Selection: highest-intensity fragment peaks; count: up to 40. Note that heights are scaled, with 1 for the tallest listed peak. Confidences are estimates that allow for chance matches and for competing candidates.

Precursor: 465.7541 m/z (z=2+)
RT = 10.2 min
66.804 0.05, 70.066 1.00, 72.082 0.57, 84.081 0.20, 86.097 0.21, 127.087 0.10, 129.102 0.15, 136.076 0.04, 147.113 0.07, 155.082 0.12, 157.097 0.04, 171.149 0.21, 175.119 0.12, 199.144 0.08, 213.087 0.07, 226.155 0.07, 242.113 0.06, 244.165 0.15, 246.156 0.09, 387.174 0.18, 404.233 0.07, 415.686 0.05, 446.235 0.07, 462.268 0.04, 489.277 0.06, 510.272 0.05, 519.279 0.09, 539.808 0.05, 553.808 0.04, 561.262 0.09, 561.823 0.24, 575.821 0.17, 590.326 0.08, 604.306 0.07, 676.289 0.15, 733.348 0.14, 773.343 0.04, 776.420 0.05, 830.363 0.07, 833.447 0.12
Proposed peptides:
1. PGSVQSTVR: probable
2. KPDATDRK: unlikely
Another sequence also explains some of the peaks.
PTMs: none
Chemical formula: C38H67N13O14
Theoretical neutral mass: 929.4930 Da
Intensity explained: 42%
Order not shown by the fragments: S6-V8
Interpreted peaks under the best match:
m/z 175.119: y1
m/z 462.268: y4
m/z 590.326: y5
m/z 776.420: y7
m/z 833.447: y8
m/z 155.082: b2
m/z 242.113: b3
m/z 127.087: a2
m/z 70.066: Imm-P
m/z 72.082: Imm-V

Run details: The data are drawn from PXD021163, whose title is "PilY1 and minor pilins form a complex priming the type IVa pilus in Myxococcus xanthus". The biological source of the sample is Myxococcus xanthus DK 1622. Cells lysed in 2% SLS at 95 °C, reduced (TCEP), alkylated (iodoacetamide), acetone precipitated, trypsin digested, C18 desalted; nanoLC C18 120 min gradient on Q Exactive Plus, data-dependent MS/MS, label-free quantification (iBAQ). The sample: strain: DK1622 derivative. The proteins were cleaved with trypsin.